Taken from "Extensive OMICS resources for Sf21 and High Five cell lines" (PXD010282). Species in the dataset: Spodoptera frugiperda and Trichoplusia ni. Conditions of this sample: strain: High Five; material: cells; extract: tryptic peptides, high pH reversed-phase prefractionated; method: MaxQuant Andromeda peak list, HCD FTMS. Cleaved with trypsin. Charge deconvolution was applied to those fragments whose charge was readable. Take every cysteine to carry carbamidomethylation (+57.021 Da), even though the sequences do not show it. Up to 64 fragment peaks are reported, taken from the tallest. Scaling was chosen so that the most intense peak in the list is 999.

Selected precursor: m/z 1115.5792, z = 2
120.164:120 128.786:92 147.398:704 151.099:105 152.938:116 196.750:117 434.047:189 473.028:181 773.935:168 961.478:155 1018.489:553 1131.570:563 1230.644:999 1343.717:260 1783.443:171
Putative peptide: VSTAQSNAQIVLGSATAGGGSTPR - 0.60; or something unlisted - 0.40
Measured neutral mass: 2229.144 Da
Matched peaks: 1230.644 y14, 1131.570 y13, 1018.489 y12, 1343.717 y15, 961.478 y11